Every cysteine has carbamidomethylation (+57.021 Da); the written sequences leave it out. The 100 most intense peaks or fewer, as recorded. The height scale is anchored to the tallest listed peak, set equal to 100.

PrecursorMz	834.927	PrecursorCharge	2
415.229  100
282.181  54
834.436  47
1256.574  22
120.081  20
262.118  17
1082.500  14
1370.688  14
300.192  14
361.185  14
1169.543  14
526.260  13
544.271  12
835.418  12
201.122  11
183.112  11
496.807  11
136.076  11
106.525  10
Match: ISVLSSFEYVEPNGK (confidence 0.99)
PTMs: none
Elemental formula: C76H117N17O25
Monoisotopic mass: 1667.8407 Da
Intensity explained: 67%
Bond coverage: 6 of 14
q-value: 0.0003
Ion assignments:
- 120.081: F immonium
- 136.076: Y immonium
- 183.112: b2-H2O+
- 201.122: b2+
- 282.181: b3-H2O+
- 300.192: b3+
- 415.229: y4+
- 526.260: y5-H2O+
- 544.271: y5+
- 1169.543: y10+
- 1256.574: y11+

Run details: The digesting enzyme was trypsin. The measurements were made on Q Exactive.